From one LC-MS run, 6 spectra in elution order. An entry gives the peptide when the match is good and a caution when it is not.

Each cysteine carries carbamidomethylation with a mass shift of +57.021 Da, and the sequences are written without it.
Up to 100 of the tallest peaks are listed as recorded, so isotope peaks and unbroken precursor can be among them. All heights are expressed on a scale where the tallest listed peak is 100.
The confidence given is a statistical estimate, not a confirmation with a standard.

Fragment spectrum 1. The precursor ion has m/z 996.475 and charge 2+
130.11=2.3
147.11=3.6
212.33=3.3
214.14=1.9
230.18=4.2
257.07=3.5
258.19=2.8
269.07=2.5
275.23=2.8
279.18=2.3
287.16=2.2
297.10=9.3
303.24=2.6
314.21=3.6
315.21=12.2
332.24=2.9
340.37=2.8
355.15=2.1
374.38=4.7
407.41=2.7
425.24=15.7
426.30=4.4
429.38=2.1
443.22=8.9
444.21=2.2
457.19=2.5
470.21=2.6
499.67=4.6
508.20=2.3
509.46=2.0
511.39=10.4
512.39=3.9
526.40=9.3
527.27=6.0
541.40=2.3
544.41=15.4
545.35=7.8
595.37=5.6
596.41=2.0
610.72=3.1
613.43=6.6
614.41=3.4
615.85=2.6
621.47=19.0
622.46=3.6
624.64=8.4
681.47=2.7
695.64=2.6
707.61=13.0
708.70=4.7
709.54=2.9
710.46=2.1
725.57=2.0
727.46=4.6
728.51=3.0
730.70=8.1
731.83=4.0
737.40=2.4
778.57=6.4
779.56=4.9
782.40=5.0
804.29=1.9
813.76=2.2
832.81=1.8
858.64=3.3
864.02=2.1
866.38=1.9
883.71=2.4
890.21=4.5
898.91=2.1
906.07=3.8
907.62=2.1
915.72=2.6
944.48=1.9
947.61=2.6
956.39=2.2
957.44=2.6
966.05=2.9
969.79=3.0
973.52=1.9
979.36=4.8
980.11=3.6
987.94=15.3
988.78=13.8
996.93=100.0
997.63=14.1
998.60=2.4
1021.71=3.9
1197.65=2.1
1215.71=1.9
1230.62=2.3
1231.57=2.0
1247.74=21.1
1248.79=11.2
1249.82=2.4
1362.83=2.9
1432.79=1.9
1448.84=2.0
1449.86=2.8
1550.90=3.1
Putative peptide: unknown

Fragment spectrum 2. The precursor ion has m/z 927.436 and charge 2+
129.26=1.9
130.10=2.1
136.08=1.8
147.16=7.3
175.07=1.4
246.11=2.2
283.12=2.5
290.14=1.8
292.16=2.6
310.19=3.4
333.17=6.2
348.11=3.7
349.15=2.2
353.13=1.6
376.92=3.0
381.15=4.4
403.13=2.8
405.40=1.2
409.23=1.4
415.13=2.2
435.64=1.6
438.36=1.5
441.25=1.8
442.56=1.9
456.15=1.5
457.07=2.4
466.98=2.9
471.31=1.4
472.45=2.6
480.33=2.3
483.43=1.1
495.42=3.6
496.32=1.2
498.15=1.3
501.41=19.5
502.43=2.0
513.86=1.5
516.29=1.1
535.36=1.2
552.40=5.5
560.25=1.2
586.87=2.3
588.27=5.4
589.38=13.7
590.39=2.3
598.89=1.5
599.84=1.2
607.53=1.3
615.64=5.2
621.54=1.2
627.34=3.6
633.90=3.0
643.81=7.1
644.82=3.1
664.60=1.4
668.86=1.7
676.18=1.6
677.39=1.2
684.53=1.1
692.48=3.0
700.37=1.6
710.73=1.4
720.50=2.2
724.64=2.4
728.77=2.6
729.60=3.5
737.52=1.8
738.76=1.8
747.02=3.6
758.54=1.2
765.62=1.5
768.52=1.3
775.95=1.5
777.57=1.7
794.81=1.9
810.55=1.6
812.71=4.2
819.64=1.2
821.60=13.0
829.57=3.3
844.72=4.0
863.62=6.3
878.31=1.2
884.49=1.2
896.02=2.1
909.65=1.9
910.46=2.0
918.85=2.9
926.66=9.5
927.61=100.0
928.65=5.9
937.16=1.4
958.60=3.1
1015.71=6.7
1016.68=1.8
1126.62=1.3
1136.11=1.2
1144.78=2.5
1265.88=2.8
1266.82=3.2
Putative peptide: no peptide assigned

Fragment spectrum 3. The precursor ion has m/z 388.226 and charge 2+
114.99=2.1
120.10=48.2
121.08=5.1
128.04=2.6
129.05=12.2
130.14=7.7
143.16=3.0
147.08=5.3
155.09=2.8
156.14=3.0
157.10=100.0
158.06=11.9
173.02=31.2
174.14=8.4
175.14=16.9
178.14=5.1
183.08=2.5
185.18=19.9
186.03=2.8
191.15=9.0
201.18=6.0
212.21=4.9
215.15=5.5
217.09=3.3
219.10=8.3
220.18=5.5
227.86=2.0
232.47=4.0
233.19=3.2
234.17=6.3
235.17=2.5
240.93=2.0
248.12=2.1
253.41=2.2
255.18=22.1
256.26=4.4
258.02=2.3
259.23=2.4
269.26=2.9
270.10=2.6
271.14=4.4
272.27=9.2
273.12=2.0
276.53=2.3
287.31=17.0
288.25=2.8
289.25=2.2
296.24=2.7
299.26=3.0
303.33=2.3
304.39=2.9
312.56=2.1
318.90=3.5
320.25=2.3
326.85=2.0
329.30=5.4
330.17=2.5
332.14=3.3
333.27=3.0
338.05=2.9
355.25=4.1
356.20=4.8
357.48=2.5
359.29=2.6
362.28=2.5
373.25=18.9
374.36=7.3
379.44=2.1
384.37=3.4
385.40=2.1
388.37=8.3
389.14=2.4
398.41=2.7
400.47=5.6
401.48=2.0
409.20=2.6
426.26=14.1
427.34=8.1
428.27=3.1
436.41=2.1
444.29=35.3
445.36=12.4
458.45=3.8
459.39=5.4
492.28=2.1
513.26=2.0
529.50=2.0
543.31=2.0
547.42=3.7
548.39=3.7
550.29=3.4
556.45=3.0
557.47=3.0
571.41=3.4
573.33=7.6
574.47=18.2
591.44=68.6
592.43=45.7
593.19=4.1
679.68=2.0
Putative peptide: ALFATPR - likely
Assignments:
F immonium 120.10
a2 or y1-H2O 157.10
y1 175.14
b2 185.18
y2-NH3 255.18
y2 272.27
y5-H2O++ 287.31
b3 332.14
y3-H2O 355.25
y3 373.25
y4-H2O 426.26
y4 444.29
y4 iso1 445.36
y5 591.44

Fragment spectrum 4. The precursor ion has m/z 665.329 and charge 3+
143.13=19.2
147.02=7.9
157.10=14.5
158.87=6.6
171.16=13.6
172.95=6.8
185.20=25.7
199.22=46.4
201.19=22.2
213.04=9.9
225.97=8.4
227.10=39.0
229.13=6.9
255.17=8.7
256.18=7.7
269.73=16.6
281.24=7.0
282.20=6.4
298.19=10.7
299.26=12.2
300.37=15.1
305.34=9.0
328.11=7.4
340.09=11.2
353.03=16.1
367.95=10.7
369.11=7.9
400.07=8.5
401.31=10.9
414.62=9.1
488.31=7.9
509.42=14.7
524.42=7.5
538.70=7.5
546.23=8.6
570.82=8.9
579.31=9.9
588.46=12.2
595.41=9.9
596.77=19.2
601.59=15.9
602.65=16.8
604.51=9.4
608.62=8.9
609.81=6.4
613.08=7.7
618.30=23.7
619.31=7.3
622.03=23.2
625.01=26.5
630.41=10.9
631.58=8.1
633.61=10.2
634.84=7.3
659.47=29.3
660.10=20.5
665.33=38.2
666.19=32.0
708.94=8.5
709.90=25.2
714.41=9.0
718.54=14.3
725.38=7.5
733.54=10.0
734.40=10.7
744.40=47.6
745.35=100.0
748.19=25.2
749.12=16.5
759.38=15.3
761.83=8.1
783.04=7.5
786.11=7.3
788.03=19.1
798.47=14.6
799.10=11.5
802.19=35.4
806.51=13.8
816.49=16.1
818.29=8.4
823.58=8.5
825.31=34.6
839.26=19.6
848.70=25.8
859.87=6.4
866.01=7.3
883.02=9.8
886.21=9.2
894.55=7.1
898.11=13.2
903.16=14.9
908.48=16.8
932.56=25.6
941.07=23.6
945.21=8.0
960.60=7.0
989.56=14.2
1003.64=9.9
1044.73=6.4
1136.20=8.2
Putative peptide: unknown

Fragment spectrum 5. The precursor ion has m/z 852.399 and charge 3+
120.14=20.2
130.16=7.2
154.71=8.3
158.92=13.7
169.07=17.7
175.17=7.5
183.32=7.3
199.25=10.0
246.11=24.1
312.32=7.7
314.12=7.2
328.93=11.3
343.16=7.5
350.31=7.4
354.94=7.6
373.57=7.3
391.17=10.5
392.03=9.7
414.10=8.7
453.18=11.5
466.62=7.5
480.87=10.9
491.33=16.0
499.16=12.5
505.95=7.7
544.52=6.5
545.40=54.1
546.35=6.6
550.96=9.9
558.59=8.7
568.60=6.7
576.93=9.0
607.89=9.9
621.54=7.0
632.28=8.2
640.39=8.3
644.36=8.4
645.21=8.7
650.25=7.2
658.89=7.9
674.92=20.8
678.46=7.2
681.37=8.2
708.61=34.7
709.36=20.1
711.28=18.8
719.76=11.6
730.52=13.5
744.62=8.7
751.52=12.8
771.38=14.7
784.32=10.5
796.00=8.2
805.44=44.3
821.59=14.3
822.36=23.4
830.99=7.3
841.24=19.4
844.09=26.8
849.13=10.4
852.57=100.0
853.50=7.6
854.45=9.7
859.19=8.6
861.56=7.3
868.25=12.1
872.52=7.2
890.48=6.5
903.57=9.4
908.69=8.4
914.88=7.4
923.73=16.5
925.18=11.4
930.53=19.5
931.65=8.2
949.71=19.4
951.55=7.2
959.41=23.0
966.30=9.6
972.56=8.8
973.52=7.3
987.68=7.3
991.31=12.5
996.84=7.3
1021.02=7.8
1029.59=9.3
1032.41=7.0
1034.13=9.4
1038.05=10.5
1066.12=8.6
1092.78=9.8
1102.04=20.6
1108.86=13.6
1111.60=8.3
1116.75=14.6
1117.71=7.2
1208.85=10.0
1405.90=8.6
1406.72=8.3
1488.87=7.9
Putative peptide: GFSHVDTWVFDLDNTLYPSDAR - toss-up
Assignments:
F immonium 120.14
y1 175.17
y2 246.11
y6++ 354.94
y5 545.40
y5 iso1 546.35
y6 708.61
b7 744.62
y7 821.59
b15-H2O++ 859.19
b15++ 868.25
b8 930.53
b8 iso1 931.65
b9 1029.59

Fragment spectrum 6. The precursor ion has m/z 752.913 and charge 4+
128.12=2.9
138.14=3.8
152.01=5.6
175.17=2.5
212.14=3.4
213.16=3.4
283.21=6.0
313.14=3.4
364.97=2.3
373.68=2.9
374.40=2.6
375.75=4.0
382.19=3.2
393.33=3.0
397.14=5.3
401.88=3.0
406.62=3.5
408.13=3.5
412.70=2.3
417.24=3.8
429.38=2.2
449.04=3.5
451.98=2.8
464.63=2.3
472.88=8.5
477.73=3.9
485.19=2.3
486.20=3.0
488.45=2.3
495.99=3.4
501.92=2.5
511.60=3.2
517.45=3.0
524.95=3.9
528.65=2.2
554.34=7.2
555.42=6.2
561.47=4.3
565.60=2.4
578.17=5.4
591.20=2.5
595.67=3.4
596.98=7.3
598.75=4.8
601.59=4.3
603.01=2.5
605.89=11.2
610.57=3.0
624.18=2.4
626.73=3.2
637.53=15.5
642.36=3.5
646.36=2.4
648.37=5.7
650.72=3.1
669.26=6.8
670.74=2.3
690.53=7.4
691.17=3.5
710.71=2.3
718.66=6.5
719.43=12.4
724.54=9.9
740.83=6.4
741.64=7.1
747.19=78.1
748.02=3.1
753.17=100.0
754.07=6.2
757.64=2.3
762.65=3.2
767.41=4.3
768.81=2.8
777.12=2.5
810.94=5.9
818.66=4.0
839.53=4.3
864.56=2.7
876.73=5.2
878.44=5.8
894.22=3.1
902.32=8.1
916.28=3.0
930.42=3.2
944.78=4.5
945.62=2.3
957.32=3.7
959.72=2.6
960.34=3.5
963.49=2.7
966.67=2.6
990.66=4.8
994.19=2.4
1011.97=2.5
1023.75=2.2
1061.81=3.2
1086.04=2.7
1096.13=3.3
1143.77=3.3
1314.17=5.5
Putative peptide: not identified

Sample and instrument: This one is from Methylorubrum extorquens PA1. Sample details: strain: PA1; material: bacterial cells. Proteolytic enzyme: trypsin. Fragment spectra were generated by HCD and measured on Orbitrap Fusion. Fragments were measured at unit resolution, so match them within 0.5 m/z.